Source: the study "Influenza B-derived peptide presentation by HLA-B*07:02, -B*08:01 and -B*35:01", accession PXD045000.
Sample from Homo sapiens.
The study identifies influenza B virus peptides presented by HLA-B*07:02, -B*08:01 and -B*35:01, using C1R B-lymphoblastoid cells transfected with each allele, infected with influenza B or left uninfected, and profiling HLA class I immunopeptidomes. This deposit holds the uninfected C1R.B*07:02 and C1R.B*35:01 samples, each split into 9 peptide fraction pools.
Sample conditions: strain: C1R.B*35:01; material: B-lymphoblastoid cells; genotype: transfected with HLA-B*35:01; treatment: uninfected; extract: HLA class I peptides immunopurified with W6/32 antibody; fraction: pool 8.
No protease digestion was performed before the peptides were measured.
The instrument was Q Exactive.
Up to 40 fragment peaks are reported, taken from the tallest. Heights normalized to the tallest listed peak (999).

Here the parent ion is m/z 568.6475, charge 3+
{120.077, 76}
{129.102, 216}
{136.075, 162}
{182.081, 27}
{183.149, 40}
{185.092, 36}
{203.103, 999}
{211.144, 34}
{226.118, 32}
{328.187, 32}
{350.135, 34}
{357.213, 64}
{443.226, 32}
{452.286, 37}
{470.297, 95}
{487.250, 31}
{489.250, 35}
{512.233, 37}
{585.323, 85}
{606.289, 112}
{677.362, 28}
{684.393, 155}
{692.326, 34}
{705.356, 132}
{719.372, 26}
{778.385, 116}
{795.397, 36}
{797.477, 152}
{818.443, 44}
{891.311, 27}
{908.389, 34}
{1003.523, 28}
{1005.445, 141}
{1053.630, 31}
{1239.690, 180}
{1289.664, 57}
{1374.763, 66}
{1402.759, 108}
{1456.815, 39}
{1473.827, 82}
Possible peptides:
#1 LDKIDVIKQADYVPS: 99%
Mods: none
Elemental formula: C77H126N18O25
Monoisotopic mass: 1702.9142 Da
Precursor error: +3.8 ppm
Explained intensity: 61%
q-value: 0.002
Protein: Guanine nucleotide-binding protein G(s) subunit alpha isoforms short (GNAS, P63092)
Residues: 179-193
Precursor neutral mass: 1702.921 Da
Order not shown by the fragments: L1-K3, K8-Q9, A10-D11, P14-S15
Fragment ions:
{120.077, 76} = ?
{129.102, 216} = ?
{136.075, 162} = Y immonium
{182.081, 27} = ?
{183.149, 40} = ?
{185.092, 36} = y2-H2O+
{203.103, 999} = y2+
{211.144, 34} = ?
{226.118, 32} = ?
{328.187, 32} = int IDV
{350.135, 34} = int ADY
{357.213, 64} = b3+
{443.226, 32} = int KQAD
{452.286, 37} = b4-H2O+
{470.297, 95} = b4+
{487.250, 31} = ?
{489.250, 35} = ?
{512.233, 37} = ?
{585.323, 85} = b5+
{606.289, 112} = ?
{677.362, 28} = ?
{684.393, 155} = b6+
{692.326, 34} = ?
{705.356, 132} = ?
{719.372, 26} = ?
{778.385, 116} = ?
{795.397, 36} = ?
{797.477, 152} = b7+
{818.443, 44} = ?
{891.311, 27} = ?
{908.389, 34} = ?
{1003.523, 28} = ?
{1005.445, 141} = ?
{1053.630, 31} = b9+
{1239.690, 180} = b11+
{1289.664, 57} = ?
{1374.763, 66} = a12+
{1402.759, 108} = b12+
{1456.815, 39} = ?
{1473.827, 82} = ?